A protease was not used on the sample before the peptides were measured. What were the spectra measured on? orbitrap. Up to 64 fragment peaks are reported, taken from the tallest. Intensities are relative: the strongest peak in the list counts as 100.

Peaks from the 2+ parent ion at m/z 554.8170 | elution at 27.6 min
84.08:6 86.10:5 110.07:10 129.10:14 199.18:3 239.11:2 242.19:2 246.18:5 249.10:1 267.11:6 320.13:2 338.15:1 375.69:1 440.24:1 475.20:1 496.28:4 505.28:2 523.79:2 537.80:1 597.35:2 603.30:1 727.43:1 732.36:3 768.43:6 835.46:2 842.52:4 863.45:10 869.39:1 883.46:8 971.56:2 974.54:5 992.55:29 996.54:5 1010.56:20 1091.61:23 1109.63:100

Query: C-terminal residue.
Valine, V.

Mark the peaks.
246.18 = y2 +KV | 842.52 = y7 | 971.56 = y8 +E | 267.11 = b2 +HE | 338.15 = b3 +A | 475.20 = b4 +H | 603.30 = b5 +K | 375.69 = b6^2 +F | 863.45 = b7 +L | 496.28 = b8^2 +K | 249.10 = b2-H2O | 320.13 = b3-H2O | 732.36 = b6-H2O | 974.54 = b8-NH3 | 239.11 = a2 | 835.46 = a7 | 84.08 = immonium K-NH3 | 86.10 = immonium L/I | 110.07 = immonium H

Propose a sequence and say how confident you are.
1. HEAHKFLKV, probability 99%